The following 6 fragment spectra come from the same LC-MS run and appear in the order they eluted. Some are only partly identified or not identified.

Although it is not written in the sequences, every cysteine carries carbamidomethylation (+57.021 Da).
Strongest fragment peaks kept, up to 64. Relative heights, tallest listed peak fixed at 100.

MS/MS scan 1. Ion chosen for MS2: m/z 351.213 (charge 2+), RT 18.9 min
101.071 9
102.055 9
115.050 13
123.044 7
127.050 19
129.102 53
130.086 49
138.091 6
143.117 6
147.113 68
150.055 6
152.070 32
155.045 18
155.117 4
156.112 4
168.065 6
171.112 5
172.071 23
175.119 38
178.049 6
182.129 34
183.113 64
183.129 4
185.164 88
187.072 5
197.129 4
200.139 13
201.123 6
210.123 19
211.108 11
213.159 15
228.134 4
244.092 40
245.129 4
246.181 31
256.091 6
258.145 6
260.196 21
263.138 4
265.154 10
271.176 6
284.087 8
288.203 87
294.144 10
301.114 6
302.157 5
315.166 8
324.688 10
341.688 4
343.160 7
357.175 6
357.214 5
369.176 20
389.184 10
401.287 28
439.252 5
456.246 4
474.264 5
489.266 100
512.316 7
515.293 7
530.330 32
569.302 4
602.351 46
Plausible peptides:
#1 VLGGEVK	0.45
Ion assignments:
489.27 → y5
185.16 → a2
147.11 → y1
129.10 → y1-H2O
130.09 → y1-NH3
602.35 → y6
244.09 → internal GGE
246.18 → y2
213.16 → b2
102.06 → imm. E
343.16 → internal GGEV
357.18 → internal LGGE
357.21 → y3-H2O
228.13 → internal LGG
456.25 → b5

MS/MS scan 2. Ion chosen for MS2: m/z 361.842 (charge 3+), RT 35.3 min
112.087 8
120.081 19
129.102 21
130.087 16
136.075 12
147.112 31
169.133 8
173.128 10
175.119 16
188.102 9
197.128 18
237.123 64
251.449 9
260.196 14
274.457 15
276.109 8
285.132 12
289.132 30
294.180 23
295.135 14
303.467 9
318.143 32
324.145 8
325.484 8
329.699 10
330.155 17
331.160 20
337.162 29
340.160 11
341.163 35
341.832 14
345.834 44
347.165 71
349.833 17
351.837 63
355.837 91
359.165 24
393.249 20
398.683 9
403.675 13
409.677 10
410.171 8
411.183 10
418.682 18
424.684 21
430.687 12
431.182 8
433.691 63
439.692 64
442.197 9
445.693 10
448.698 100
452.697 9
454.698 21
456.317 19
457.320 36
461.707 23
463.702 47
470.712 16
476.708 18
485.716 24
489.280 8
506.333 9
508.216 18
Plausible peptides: no reliable match

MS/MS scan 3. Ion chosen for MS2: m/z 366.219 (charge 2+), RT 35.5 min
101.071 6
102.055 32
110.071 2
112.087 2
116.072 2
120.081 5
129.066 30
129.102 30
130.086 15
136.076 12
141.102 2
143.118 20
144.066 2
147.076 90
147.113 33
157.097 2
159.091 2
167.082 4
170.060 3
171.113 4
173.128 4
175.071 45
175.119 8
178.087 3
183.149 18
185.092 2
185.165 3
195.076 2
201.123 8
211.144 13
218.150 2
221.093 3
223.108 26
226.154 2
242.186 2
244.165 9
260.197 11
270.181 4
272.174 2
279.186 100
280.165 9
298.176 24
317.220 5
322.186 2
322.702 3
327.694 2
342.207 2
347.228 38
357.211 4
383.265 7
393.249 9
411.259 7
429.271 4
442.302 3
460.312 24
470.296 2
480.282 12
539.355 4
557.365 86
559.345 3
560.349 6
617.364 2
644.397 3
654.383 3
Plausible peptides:
#1 SSPLSLK	0.98
Mods: none | Monoisotopic mass: 730.4225 Da | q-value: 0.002
Ion assignments:
279.19 → y5++
147.08 → a2
557.37 → y5
175.07 → b2
347.23 → y3
147.11 → y1
129.10 → y1-H2O
460.31 → y4
298.18 → internal SPL
183.15 → internal PL-CO
130.09 → y1-NH3
211.14 → internal PL
260.20 → y2
280.17 → internal SPL-H2O
201.12 → internal LS
411.26 → internal PLSL
357.21 → precursor-H2O++
173.13 → internal LS-CO
167.08 → internal SP-H2O
539.36 → y5-H2O
270.18 → y5-H2O++
322.70 → y6++
644.40 → y6
442.30 → y4-H2O
157.10 → internal SP-CO
185.09 → internal SP
242.19 → y2-H2O

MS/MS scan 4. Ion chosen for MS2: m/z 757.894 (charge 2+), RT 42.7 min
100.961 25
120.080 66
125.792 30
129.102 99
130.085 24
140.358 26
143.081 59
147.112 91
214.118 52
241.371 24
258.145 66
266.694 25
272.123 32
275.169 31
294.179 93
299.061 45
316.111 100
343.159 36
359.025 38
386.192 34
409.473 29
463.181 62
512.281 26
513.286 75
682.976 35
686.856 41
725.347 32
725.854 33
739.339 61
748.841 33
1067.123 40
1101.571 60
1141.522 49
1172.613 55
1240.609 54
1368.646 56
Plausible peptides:
#1 AAAEAAEIREEVQK	0.90
Mods: none | Monoisotopic mass: 1513.7736 Da | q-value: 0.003
Ion assignments:
129.10 → y1-H2O
147.11 → y1
258.15 → y2-NH3
1101.57 → y9
143.08 → b2
1172.61 → y10
1240.61 → b12
214.12 → b3
686.86 → y12++
343.16 → b4
272.12 → internal AAE
275.17 → y2
130.09 → y1-NH3

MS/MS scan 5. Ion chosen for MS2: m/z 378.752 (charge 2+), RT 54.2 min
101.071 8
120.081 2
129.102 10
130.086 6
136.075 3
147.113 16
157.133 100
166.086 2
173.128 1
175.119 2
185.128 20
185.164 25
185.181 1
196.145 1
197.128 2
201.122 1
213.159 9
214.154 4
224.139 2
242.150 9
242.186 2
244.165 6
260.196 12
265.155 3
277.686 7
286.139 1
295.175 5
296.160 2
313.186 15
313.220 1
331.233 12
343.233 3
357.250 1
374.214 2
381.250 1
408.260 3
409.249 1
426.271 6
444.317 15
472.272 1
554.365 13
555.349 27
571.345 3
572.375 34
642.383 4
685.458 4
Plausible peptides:
#1 AIQLALK	0.50
#2 ALQLALK	0.50
The I/L forms fit the peaks equally well.
Ion assignments under the best match:
157.13 → a2
572.38 → y5
555.35 → y5-NH3
185.13 → b2
147.11 → y1
313.19 → b3
444.32 → y4
331.23 → y3
260.20 → y2
129.10 → y1-H2O
242.15 → internal IQ
101.07 → imm. Q
130.09 → y1-NH3
426.27 → b4
295.18 → b3-H2O
685.46 → y6
214.15 → internal IQ-CO
343.23 → y6++
408.26 → b4-H2O
296.16 → b3-NH3
242.19 → y2-H2O
313.22 → y3-H2O

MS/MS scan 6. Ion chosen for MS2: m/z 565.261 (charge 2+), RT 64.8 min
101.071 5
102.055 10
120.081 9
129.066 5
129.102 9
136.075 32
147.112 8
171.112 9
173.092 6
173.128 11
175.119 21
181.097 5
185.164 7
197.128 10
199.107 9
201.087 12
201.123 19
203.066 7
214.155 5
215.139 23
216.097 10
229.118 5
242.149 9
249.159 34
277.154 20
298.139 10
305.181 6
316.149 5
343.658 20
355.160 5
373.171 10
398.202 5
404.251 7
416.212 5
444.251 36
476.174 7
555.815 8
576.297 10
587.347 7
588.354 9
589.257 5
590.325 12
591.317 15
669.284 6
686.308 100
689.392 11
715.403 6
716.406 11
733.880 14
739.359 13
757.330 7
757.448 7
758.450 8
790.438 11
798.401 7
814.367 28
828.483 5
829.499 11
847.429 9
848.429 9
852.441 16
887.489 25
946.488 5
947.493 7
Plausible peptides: unidentified

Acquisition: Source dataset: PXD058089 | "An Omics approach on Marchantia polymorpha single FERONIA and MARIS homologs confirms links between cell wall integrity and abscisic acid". Sampled organism(s): Marchantia polymorpha. Recorded for this sample: run type: fraction series; material: thallus with rhizoids; pooled conditions: Tak-1, Tak-2, Mpfer-1, Mpmri-1; extract: strong cation exchange fractionation; fraction: SCX fraction 6. The enzyme used for digestion was trypsin. The fragmentation method was HCD, and the measurements were made on Q Exactive Plus.